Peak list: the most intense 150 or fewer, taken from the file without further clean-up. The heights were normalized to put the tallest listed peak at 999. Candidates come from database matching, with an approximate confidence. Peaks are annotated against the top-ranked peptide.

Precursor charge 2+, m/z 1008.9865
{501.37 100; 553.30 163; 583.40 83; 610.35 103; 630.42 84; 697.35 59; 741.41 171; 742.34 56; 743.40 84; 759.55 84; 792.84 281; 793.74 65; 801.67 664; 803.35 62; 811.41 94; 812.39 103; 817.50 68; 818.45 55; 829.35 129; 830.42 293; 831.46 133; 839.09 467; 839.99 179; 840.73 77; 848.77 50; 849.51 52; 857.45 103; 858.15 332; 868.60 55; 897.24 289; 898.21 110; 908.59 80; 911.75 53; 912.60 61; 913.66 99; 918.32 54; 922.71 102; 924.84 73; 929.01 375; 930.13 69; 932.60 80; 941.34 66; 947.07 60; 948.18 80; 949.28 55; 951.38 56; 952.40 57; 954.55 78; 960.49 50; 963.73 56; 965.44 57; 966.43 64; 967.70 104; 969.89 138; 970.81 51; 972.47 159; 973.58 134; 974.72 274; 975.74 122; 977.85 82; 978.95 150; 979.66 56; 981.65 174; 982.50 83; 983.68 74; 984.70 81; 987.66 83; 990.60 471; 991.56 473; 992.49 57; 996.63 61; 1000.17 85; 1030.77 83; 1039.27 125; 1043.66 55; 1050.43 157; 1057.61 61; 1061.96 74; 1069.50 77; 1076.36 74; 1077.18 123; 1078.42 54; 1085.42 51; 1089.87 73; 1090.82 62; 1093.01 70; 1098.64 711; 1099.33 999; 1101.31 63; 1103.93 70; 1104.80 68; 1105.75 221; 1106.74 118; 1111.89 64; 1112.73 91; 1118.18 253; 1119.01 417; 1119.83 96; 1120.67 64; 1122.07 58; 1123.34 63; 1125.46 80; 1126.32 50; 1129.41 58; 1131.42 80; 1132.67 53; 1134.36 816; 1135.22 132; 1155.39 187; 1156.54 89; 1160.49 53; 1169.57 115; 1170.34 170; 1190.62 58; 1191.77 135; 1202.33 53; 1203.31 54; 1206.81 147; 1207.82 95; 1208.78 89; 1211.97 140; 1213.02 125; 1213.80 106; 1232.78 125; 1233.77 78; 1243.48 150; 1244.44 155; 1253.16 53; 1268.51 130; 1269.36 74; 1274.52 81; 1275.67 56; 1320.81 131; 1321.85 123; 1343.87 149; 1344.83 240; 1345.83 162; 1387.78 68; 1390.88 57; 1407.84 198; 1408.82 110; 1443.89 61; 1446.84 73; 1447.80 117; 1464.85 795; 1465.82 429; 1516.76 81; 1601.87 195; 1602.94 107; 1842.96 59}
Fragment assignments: 501.37 [y4]; 553.30 [b4]; 610.35 [b5]; 630.42 [y5]; 697.35 [b6]; 743.40 [y6]; 801.67 [y14 2+]; 811.41 [b7]; 857.45 [y7]; 858.15 [y15 2+]; 912.60 [b8]; 922.71 [y16 2+]; 987.66 [y8-NH3]; 996.63 [b9-NH3]; 1000.17 [parent-H2O 2+]; 1105.75 [y9]; 1106.74 [y9 13C]; 1160.49 [b10]; 1206.81 [y10]; 1207.82 [y10 13C]; 1274.52 [b11]; 1275.67 [b11 13C]; 1320.81 [y11]; 1321.85 [y11 13C]; 1387.78 [b12]; 1390.88 [y12-NH3]; 1407.84 [y12]; 1408.82 [y12 13C]; 1446.84 [y13-H2O]; 1447.80 [y13-NH3]; 1464.85 [y13]; 1465.82 [y13 13C]; 1516.76 [b13]; 1601.87 [y14]; 1602.94 [y14 13C]; 1842.96 [b16]
Candidate peptides: {"[Acetyl]-MEIHGSNTTFNLENVLR": "high, 99%"}
Chemical formula: C86H137N25O29S; Calculated mass: 2015.9735 Da; Share of listed intensity explained: 27%; Bonds covered: 13 of 16; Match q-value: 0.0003; Protein: Pre-mRNA-splicing factor 38 (CHLRE_03g178300v5, A8IDN7); Protein positions: 1-17; Protein's organism: Chlamydomonas reinhardtii

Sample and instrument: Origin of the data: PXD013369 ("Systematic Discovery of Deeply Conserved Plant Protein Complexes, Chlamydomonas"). Sample: Chlamydomonas reinhardtii. Recorded for this sample: run type: fraction series; strain: UTEX 2337 (cell wall-less); material: whole cells; extract: nuclear extract (CelLytic PN kit); method: size exclusion fractionation (BioSep-SEC-s4000), Orbitrap Fusion; fraction: 34. Digestion: trypsin. Fragments were measured at unit resolution, so match them within 0.5 m/z.